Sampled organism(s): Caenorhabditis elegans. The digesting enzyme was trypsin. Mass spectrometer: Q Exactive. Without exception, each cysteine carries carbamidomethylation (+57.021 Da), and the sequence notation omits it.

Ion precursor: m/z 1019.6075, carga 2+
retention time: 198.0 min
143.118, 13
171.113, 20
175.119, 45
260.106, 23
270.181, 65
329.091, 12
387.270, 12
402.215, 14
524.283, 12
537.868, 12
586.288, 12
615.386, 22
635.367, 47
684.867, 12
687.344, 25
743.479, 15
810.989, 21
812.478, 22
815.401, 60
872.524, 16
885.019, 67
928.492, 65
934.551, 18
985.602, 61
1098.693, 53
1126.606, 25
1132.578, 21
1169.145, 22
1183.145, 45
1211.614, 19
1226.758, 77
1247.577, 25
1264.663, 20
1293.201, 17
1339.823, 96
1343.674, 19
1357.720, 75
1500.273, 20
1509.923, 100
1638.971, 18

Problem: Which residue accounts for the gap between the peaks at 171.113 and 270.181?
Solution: Peak-to-peak difference 99.068; matches valine (V), residue mass 99.068.

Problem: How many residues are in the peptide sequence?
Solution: Residues: 18.

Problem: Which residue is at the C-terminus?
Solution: It is arginine (R).

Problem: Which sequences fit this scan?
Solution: GLVMQGLLQLLEKEVVLR
Certainty: 99%

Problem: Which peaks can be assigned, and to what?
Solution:
a2: 143.118
b2: 171.113
y1: 175.119
internal-MQ: 260.106
b3: 270.181
y3: 387.270
y5: 615.386
y6: 743.479
y14-NH3²⁺: 810.989
b8: 812.478
y7: 872.524
y15²⁺: 885.019
y16²⁺: 934.551
y8: 985.602
y9: 1098.693
y10: 1226.758
y11: 1339.823
y13: 1509.923

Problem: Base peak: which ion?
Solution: That's y13 at m/z 1509.923, in other words the last 13 residues (GLLQLLEKEVVLR), charge 1+.

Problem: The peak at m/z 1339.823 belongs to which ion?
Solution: At m/z 1339.823: y11, corresponding to the last 11 residues (LQLLEKEVVLR), charge 1+.

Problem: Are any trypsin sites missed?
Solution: Yes; the enzyme missed 1, after K13.